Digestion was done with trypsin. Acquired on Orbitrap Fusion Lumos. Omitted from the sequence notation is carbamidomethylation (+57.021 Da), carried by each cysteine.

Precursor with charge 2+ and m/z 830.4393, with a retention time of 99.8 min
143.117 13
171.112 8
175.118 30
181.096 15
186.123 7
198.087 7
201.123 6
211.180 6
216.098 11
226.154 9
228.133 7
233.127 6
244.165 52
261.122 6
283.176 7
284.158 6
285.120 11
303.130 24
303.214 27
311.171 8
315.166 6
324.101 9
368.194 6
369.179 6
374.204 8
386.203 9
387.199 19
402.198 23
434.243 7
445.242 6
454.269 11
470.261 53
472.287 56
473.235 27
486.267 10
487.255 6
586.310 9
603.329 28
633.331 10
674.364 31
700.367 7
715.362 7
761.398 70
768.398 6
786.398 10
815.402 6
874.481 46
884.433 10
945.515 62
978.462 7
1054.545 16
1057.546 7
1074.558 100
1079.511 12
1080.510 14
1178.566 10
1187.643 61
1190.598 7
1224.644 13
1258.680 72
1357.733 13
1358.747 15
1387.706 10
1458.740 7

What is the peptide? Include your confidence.
SSQVAIEALSAMPTVR
ID confidence: 0.99

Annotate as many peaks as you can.
175.12: y1, 472.29: y4, 603.33: y5, 674.36: y6, 761.40: y7, 874.48: y8, 945.52: y9, 1074.56: y10, 1187.64: y11, 1258.68: y12, 303.13: b3, 402.20: b4, 473.24: b5, 715.36: b7, 786.40: b8, 1057.55: b11, 285.12: b3-H2O, 374.20: a4, 445.24: a5, 143.12: VA-CO internal, 171.11: VA internal, 198.09: SQ-H2O internal, 201.12: LS internal, 216.10: SQ internal, 228.13: QV internal, 315.17: SQV internal, 386.20: SQVA internal
Probably co-isolated: YCGKPYTYAYGLGLNHFVPDR, 3+, precursor 831.07. Ions: 324.10: b2, 387.20: y3, 486.27: y4, 633.33: y5, 884.43: y7, 1054.55: y9, 1224.64: y11, 1387.71: y12, 1458.74: y13